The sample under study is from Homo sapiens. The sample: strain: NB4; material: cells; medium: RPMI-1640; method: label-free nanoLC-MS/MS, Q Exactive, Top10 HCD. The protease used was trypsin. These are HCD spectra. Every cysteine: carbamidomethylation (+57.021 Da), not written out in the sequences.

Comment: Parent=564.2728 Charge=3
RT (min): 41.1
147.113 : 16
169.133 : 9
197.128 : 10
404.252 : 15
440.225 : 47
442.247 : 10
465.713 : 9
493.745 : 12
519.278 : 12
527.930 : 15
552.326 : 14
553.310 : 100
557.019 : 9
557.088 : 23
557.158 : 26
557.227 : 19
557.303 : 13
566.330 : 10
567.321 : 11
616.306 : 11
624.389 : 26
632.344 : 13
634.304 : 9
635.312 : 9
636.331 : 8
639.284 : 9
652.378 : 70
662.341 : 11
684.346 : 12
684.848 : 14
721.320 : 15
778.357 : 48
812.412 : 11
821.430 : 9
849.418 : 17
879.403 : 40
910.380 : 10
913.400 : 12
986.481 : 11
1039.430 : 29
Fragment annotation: y1 147.113, y4 404.252, b4 440.225, y5 519.278, b5 553.310, y6 634.304, b6 652.378, y8 778.357, b7 812.412, y9 879.403, y10 1039.430
Peptide candidates:
- RGPQ(deam)LVCTGSDDGTVK: 99%
Mods: deamidation on Q4 | Formula: C68H115N21O27S | Monoisotopic mass: 1689.7992 Da | Mass error: -1.6 ppm | Intensity explained: 51% | Cleavages seen: 9 of 15 | Source protein: U5 small nuclear ribonucleoprotein 40 kDa protein (SNRNP40, Q96DI7) | Protein positions: 162-177 | Order not fixed by the main ion series: R1-Q4, G9-S10, G13-V15